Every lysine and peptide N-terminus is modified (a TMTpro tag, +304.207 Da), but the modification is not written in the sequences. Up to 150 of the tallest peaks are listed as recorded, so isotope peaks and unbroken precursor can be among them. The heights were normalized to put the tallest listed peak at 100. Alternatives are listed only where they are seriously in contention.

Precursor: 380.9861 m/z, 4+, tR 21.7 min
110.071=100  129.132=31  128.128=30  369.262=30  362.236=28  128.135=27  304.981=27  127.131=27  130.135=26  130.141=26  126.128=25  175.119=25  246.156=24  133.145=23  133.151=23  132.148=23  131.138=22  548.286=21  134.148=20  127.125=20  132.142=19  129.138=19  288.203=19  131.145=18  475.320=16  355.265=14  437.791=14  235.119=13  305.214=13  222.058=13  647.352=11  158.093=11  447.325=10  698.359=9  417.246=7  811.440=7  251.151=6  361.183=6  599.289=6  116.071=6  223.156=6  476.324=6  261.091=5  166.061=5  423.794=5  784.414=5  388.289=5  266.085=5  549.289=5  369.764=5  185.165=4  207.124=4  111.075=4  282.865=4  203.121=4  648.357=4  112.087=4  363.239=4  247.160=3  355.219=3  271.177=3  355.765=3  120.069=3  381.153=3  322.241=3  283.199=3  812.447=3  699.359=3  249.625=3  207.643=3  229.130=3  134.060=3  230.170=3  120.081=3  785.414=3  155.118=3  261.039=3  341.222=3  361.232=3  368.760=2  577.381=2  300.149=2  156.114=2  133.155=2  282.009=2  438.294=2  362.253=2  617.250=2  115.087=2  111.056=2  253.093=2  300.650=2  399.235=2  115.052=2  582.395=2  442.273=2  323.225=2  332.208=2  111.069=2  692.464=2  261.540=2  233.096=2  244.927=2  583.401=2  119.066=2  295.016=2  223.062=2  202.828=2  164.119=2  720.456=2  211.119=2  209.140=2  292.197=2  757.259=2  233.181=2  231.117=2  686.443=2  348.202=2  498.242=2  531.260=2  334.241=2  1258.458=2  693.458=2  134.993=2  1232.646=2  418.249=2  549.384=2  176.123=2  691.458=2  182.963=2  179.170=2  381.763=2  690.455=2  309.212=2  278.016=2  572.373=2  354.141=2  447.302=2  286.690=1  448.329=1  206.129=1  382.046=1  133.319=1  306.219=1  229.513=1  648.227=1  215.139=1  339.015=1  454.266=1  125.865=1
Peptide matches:
  KHVMELR | 99%
Modified residues: only the fixed ones; Formula: C55[13C]14H119N15[15N]4O16S; Calculated monoisotopic mass: 1519.9154 Da; Precursor error: -0.1 ppm; Bond coverage: 6 of 6; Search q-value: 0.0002; From protein: Serine/threonine-protein kinase TAO3 (TAOK3, Q9H2K8); Protein's organism: Homo sapiens; Stretches of unproven order: none
Assigned peaks:
- 110.071: Imm-H
- 129.132: reporter ion
- 128.128: reporter ion
- 369.262: b1(2+)
- 128.135: reporter ion
- 127.131: reporter ion
- 130.135: reporter ion
- 130.141: reporter ion
- 126.128: reporter ion
- 175.119: y1
- 133.145: reporter ion
- 133.151: reporter ion
- 132.148: reporter ion
- 131.138: reporter ion
- 548.286: y4
- 134.148: reporter ion
- 127.125: reporter ion
- 132.142: reporter ion
- 129.138: reporter ion
- 288.203: y2
- 131.145: reporter ion
- 437.791: b2(2+)
- 305.214: intact tag
- 647.352: y5
- 158.093: y1-NH3
- 417.246: y3
- 261.091: internal ME
- 784.414: y6
- 549.289: y4 M+1
- 369.764: b1(2+) M+1
- 111.075: Imm-H M+1
- 203.121: internal VM-CO
- 648.357: y5 M+1
- 112.087: Imm-R-NH3
- 271.177: y2-NH3
- 785.414: y6 M+1
- 133.155: reporter ion
- 438.294: b2(2+) M+1
- 399.235: y3-H2O
- 233.096: internal ME-CO
- 292.197: b2(3+)
- 231.117: internal VM
- 531.260: y4-NH3
- 418.249: y3 M+1
- 176.123: y1 M+1
- 306.219: intact tag M+1

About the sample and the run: Species sampled: Homo sapiens. Sample conditions: strain: LNCaP; material: nuclear lysate. The digestion used trypsin. Mass spectrometer Orbitrap Exploris 480, fragmentation HCD.